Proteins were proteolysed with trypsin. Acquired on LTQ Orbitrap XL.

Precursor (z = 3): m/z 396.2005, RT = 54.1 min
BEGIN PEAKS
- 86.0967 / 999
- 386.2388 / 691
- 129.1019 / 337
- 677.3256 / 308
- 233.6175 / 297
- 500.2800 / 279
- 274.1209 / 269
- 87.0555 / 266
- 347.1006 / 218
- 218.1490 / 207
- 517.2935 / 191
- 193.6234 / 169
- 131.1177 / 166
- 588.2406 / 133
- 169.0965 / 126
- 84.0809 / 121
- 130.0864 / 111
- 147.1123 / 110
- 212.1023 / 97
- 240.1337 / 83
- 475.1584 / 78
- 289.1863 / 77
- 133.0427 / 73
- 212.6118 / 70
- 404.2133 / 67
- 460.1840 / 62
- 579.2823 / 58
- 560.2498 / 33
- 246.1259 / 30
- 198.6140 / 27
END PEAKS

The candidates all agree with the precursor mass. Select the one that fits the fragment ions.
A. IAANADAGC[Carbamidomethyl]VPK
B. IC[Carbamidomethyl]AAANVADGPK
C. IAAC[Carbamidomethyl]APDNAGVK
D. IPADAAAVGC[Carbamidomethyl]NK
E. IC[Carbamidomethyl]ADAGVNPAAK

IC[Carbamidomethyl]ADAGVNPAAK, labeled E. A count of matched b and y ions gives 1 for A, 2 for B, 1 for C, 1 for D and 9 for E.

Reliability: 99%
Marked peaks: immonium L/I (86.0967); y4 (386.2388); y1-H2O (129.1019); y5 (500.2800); b2 (274.1209); immonium N (87.0555); internal C[Carbamidomethyl]AD (347.1006); y2 (218.1490); y4^2+ (193.6234); b6 (588.2406); internal PA (169.0965); immonium K-NH3 (84.0809); y1-NH3 (130.0864); y1 (147.1123); internal NP (212.1023); internal PAA (240.1337); y3 (289.1863); immonium C(cam) (133.0427); b4 (460.1840); a6 (560.2498); a2 (246.1259)